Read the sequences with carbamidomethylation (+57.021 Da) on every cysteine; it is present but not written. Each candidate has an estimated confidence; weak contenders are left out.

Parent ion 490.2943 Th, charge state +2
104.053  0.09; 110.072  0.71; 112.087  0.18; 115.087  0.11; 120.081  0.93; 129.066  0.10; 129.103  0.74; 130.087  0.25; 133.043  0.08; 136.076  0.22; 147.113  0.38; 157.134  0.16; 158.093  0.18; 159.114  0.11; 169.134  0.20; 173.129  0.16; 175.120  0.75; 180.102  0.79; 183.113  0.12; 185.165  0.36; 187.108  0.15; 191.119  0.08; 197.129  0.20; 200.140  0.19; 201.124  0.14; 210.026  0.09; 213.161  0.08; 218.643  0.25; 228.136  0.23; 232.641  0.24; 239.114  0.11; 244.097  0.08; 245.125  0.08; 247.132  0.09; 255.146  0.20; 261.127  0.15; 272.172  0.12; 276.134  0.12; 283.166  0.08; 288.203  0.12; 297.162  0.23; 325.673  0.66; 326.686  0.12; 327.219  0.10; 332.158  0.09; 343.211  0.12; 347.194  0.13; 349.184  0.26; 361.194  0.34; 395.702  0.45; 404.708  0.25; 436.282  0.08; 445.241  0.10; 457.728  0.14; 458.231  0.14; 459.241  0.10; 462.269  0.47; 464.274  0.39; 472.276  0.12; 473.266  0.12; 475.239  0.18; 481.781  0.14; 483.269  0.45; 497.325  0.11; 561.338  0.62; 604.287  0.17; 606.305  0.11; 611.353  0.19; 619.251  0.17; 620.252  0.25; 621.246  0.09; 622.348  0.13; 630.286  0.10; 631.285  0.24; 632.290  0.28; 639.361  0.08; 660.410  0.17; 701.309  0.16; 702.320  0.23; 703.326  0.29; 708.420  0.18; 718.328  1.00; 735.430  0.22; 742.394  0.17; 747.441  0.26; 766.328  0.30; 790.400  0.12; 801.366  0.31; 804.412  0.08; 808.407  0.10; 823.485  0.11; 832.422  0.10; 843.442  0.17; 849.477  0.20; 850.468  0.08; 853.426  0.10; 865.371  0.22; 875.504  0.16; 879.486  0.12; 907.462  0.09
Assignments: 112.087 [imm. R-17], 158.093 [y1-17], 175.120 [y1], 200.140 [a2], 228.136 [b2], 255.146 [y2-17], 272.172 [y2], 481.781 [precursor-17^2], 483.269 [y4], 497.325 [b4], 622.348 [y5-17], 639.361 [y5], 708.420 [b6], 735.430 [y6-17], 849.477 [y7-17]
Best match: LNLRPNPR - 0.90
Modifications: none; Calculated mass: 978.5723 Da; Share of listed intensity explained: 15%; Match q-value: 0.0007; Measured neutral mass: 978.574 Da
Probably mixed in: RLGHEGASVVISSR (3+), giving 349.184 [y3], 462.269 [y4], 464.274 [b4], 561.338 [y5], 660.410 [y6], 747.441 [y7], 808.407 [b8]

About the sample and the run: This sample is of Bombyx mori origin. Sample conditions: material: whole animal; time: pupa, day 3 post-pupation; stage: pupa. Protease for the digest: trypsin. The mass spectrometer used was Orbitrap Exploris 480, with HCD as the fragmentation method.